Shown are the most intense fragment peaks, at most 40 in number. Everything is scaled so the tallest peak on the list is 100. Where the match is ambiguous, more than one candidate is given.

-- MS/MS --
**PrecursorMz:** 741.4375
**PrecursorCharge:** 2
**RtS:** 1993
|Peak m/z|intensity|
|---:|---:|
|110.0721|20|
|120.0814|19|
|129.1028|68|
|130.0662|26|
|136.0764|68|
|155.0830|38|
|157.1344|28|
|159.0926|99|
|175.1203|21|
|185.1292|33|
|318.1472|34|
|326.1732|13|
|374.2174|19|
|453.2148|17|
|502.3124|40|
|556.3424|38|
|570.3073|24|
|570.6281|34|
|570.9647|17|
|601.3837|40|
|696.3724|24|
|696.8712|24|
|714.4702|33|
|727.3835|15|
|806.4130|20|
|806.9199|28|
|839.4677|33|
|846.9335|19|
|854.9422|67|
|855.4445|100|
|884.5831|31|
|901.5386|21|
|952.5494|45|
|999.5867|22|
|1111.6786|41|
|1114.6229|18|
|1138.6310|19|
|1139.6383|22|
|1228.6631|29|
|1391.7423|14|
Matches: {"ALADPLGIEVVGVTK": "low, 60%"}
Matched peaks:
901.5386: y9
1111.6786: y11
556.3424: y11 2+
185.1292: b2
129.1028: y1-H2O
157.1344: a2
Looks chimeric with: IKGTNPDLIWLPGYYNDDGLIVKQAR (4+, m/z 740.65): y1 175.1203, y3 374.2174, y4 502.3124, b8 839.4677, b9 952.5494, y10 1114.6229, b10 1138.6310, y11 1228.6631

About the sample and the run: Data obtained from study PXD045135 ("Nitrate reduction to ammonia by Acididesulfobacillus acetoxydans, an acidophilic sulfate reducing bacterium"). Source species: Acididesulfobacillus acetoxydans. Recorded for this sample: strain: DSM 29876; material: cells; medium: anoxic basal medium with glycerol and yeast extract; time: mid-exponential phase; treatment: nitrate as electron acceptor (20 mM nitrate). Cleavage enzyme: trypsin. Acquired on Orbitrap Exploris 480 with HCD.